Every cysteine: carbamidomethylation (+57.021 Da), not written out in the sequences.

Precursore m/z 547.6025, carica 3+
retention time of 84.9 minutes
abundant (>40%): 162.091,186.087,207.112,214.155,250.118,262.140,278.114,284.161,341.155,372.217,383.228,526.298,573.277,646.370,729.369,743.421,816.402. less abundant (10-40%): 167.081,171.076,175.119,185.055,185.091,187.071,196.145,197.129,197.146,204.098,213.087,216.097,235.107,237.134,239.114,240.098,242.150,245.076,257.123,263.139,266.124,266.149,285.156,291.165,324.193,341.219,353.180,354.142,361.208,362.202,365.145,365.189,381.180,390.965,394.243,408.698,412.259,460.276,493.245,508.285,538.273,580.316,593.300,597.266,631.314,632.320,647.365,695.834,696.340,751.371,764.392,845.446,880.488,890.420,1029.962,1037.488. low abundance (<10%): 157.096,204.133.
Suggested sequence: FSQQLFGHVQQHQG (90%)
PTMs: none
Chemical formula: C73H105N23O21
Precursor mass error: +0.1 ppm
Cleavages seen: 7 of 13
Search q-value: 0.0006
Measured neutral mass: 1639.786 Da
Order not shown by the fragments: F1-S2, Q3-L5, G7-H8, Q13-G14
Fragment assignments: 204.098 y2; 341.155 y3; 597.266 y5; 696.340 y6; 890.420 y8; 1037.488 y9; 235.107 b2; 751.371 b6; 186.087 y2-18; 187.071 y2-17; 207.112 a2

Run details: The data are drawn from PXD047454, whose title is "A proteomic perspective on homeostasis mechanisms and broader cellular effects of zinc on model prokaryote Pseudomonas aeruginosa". The sample was sourced from Pseudomonas aeruginosa PAO1. Sample details: material: cells; medium: M9 minimal medium; time: 16 h (mid-log phase). For digestion, trypsin was used. Data acquired on Q Exactive.